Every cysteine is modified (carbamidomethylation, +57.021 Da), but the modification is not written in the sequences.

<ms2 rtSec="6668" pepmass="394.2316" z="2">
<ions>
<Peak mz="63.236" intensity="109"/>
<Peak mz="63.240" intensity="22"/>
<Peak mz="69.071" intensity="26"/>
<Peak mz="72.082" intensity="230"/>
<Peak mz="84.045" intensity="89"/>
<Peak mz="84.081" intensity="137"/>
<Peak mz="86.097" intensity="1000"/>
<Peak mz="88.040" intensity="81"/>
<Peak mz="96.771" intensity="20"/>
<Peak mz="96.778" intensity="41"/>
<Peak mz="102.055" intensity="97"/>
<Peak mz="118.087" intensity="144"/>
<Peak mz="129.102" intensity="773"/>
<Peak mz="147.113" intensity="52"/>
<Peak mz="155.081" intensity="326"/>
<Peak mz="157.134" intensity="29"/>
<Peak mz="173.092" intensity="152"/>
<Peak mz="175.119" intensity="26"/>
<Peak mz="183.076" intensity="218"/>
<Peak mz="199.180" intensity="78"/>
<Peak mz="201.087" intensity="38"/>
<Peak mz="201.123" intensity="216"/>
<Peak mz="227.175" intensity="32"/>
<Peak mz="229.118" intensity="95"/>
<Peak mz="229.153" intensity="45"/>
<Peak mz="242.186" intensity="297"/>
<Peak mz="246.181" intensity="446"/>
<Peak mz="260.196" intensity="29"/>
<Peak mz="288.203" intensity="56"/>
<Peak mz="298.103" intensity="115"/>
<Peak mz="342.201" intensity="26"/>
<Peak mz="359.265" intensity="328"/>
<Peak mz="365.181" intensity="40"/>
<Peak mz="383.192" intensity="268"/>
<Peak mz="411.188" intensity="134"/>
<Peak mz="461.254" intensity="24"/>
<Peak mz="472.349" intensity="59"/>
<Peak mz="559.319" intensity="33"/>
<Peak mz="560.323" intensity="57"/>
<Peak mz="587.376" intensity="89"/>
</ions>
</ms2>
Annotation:
y1	118.087
y2	246.181
y3	359.265
y4	472.349
y5	587.376
b2	201.087
y2-NH3	229.153
b2-H2O	183.076
b3-H2O	298.103
b4-H2O	411.188
a1	102.055
a2	173.092
int IL-CO	199.180
int DI-CO	201.123
int IL	227.175
int DI	229.118
int LK	242.186
int DIL	342.201
imm. V	72.082
imm. E-H2O	84.045
imm. K-NH3	84.081
imm. L/I	86.097
imm. D	88.040
Peptide: EADILKV
Probability: 99%
Chemical formula: C35H62N8O12
Error: -0.1 ppm
Matched intensity: 68%
Cleavages seen: 5 of 6
Observed mass: 786.449 Da

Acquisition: The protein sample was treated with trypsin for digestion. Note that the data were acquired on Q Exactive with HCD fragmentation.